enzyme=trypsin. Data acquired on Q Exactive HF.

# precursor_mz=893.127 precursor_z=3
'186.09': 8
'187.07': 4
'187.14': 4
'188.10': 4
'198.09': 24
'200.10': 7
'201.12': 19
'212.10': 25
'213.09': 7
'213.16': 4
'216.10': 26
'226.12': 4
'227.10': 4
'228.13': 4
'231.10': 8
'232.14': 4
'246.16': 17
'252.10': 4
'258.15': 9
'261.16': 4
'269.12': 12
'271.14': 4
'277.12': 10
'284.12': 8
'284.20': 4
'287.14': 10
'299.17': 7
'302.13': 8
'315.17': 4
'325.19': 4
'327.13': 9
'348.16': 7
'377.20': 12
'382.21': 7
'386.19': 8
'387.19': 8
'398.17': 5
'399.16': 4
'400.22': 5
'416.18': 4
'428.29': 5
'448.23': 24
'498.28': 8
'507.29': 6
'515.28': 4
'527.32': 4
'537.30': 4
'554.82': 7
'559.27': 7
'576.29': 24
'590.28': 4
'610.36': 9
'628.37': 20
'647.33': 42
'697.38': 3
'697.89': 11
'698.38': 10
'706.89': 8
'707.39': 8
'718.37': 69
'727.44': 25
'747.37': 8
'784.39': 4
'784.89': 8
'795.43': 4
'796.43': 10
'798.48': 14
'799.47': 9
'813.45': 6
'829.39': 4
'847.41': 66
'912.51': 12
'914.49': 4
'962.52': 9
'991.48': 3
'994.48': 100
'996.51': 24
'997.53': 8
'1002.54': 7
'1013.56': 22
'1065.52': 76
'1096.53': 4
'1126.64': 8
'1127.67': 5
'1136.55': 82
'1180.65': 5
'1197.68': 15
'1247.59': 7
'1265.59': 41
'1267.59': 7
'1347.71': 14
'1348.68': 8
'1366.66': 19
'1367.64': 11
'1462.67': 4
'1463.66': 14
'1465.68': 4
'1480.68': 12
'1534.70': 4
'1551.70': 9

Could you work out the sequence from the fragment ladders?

The precursor at m/z 893.127, charge 3+, has a neutral mass of 2676.359 Da.

Starting from water plus a proton (19.018), the y series reads from the C-terminus:
y2 246.16: +227.14 = a gap, perhaps A + R, or L/I + N, or Q + V
y3 377.20: +131.04 = M
y4 448.23: +71.03 = A
y5 576.29: +128.06 = Q
y6 647.33: +71.04 = A
y7 718.37: +71.04 = A
y8 847.41: +129.04 = E
y9 994.48: +147.07 = F
y10 1065.52: +71.04 = A
y11 1136.55: +71.03 = A
y12 1265.59: +129.04 = E
y13 1366.66: +101.07 = T
Gap from the last y ion to MH+: 1310.71 = a gap (residues unknown)

b ions in order from the N-terminus, measured from a proton (1.007):
b2 201.12: +200.11 = a gap, perhaps L/I + S, or T + V
b3 258.15: +57.03 = G
b4 387.19: +129.04 = E
b5 515.28: +128.09 = K
b6 628.37: +113.09 = L/I
b7 727.44: +99.07 = V
b8 798.48: +71.04 = A
b9 912.51: +114.03 = N
b10 1013.56: +101.05 = T
b11 1126.64: +113.08 = L/I
b12 1197.68: +71.04 = A

Given the precursor mass, the b ion at 1197.68 and the y ion at 1366.66 break bonds that are 114.03 apart: N

So far the sequence reads [gap 200.11]GEKLVANTLANTEAAFEAAQAM[gap 227.14], with masses in place of the unread parts. Leu and Ile weigh the same, so both are written L.

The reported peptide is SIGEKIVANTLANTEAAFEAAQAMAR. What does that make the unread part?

200.11 Da is SI, whose residues add up to 200.116.
227.14 Da is AR, whose residues add up to 227.138.
The peptide's calculated mass is 2676.354 Da.

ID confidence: 99%
What each peak is: 186.09 -> internal AN; 187.07 -> internal GE; 188.10 -> internal NT-CO; 198.09 -> internal NT-H2O; 200.10 -> internal AQ; 201.12 -> b2; 213.09 -> internal TE-H2O; 213.16 -> internal IV; 216.10 -> internal NT; 231.10 -> internal TE; 246.16 -> y2; 258.15 -> b3; 269.12 -> internal ANT-H2O; 271.14 -> internal AAQ; 277.12 -> internal FE; 284.12 -> internal TEA-H2O; 284.20 -> internal IVA; 287.14 -> internal ANT; 299.17 -> internal LAN; 302.13 -> internal TEA; 315.17 -> internal GEK; 348.16 -> internal AFE; 377.20 -> y3; 387.19 -> b4; 400.22 -> internal ANTL; 416.18 -> internal ANTE; 448.23 -> y4; 498.28 -> b10-H2O++; 507.29 -> b10++; 515.28 -> b5; 554.82 -> b11-H2O++; 559.27 -> y5-NH3; 576.29 -> y5; 610.36 -> b6-H2O; 628.37 -> b6; 647.33 -> y6; 697.89 -> b14-H2O++; 698.38 -> b14-NH3++; 706.89 -> b14++; 718.37 -> y7; 727.44 -> b7; 798.48 -> b8; 829.39 -> y8-H2O; 847.41 -> y8; 912.51 -> b9; 994.48 -> y9; 1013.56 -> b10; 1065.52 -> y10; 1126.64 -> b11; 1136.55 -> y11; 1180.65 -> b12-NH3; 1197.68 -> b12; 1247.59 -> y12-H2O; 1265.59 -> y12; 1366.66 -> y13; 1462.67 -> y14-H2O; 1463.66 -> y14-NH3; 1480.68 -> y14; 1534.70 -> y15-NH3